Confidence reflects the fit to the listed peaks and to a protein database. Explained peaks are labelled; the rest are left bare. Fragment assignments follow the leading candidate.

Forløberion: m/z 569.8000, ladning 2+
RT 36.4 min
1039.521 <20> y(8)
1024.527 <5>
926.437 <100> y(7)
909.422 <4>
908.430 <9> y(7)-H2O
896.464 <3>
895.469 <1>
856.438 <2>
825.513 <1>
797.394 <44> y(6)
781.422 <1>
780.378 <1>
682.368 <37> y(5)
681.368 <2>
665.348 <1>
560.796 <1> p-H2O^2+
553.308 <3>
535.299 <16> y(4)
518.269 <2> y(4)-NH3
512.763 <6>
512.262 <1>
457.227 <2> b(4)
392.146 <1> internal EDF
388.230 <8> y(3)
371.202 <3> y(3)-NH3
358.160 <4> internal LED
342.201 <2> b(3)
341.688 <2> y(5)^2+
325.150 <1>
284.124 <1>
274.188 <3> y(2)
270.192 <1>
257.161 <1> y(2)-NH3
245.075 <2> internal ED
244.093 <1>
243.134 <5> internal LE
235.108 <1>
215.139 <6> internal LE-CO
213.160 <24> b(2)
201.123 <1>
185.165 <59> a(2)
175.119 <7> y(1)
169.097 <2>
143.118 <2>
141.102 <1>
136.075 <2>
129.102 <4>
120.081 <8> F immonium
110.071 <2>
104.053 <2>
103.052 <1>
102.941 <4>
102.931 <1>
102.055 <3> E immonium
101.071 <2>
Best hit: VLEDFFNVR
Probability correct: 0.99
Alternative assignments: -
Modifications: none
Theoretical neutral mass: 1137.5819 Da
Mass error: +3.1 ppm
Bonds covered: 8 of 8
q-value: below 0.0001
From protein: NUDIX hydrolase (Amuc_2021, B2UP60)
Position in protein: 146-154
Observed mass: 1137.585 Da

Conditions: Origin (species): Akkermansia muciniphila ATCC BAA-835. Sample details: strain: MucT (ATCC BAA-835); material: cells; medium: basal medium; treatment: vehicle control; time: 21 h. The peptides result from digestion with trypsin. Spectra were recorded on Orbitrap Exploris 480 using HCD fragmentation.